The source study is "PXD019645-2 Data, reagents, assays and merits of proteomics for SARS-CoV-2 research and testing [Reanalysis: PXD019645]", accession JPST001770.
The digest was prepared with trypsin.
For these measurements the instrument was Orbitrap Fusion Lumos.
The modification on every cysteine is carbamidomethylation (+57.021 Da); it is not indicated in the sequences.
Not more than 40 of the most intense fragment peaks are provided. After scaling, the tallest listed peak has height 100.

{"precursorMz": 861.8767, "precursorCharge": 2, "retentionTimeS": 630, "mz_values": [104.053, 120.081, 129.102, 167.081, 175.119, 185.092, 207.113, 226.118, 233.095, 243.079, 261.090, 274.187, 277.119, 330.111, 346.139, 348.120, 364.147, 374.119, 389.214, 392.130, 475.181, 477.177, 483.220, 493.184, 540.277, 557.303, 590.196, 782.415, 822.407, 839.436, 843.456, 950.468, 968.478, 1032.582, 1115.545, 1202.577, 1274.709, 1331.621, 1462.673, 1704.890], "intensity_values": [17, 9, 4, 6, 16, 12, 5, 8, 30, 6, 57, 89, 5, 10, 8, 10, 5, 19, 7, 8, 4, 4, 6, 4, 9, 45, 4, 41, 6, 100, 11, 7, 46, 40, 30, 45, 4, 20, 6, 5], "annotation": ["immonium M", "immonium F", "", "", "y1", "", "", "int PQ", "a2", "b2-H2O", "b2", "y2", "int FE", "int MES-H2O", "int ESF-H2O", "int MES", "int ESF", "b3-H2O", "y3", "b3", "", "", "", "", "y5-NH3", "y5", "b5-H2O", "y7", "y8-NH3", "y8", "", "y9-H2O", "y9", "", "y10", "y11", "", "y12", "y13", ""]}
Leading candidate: EMMESFEGPQPADVR - almost certain
PTMs: none; Precursor error: -0.0 ppm; Intensity explained: 86%; Precursor neutral mass: 1721.739 Da